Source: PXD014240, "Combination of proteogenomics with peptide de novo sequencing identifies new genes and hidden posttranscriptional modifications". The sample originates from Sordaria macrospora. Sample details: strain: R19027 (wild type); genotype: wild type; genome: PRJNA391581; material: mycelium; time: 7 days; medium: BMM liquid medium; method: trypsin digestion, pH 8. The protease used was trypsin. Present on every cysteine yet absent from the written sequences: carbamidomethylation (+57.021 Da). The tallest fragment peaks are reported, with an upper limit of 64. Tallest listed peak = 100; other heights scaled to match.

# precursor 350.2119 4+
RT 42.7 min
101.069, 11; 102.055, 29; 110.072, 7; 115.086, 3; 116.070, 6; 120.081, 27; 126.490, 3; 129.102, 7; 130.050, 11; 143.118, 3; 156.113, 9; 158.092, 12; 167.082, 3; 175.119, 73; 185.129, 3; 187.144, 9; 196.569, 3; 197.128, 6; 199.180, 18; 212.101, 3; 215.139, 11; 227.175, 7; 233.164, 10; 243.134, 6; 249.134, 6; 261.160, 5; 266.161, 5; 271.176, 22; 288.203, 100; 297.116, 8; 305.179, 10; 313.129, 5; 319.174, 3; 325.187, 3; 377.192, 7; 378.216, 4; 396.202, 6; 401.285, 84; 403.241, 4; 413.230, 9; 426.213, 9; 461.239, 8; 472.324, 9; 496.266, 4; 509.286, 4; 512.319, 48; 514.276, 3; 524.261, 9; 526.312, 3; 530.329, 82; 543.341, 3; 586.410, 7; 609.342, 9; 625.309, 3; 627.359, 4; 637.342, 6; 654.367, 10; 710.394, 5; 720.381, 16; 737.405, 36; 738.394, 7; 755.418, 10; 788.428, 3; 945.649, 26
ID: KHFLQTLEIIR (confidence 0.99)
Mods: none
Chemical formula: C65H108N18O16
Calculated monoisotopic mass: 1396.8191 Da
Precursor mass error: -0.4 ppm
Backbone bonds with an ion: 9 of 10
Protein: Vacuolar protein sorting-associated protein 35 (SMACR_01064, A0A8S8ZM29)
Residues: 863-873
Neutral mass: 1396.818 Da
What each peak is: y1 at 175.119, y2 at 288.203, y3 at 401.285, y4 at 530.329, b2 at 266.161, b3 at 413.230, b4 at 526.312, b5 at 654.367, b6 at 755.418, b6(2+) at 378.216, y1-NH3 at 158.092, y2-NH3 at 271.176, y4-H2O at 512.319, b2-NH3 at 249.134, b3-NH3 at 396.202, b4-NH3 at 509.286, b5-NH3 at 637.342, b5-NH3(2+) at 319.174, b6-H2O at 737.405, b6-NH3 at 738.394, internal TL-CO at 187.144, internal TL-H2O at 197.128, internal II-CO at 199.180, internal TL at 215.139, internal II at 227.175, internal FL-CO at 233.164, internal LE at 243.134, internal FL at 261.160, immonium E at 102.055, immonium H at 110.072, immonium F at 120.081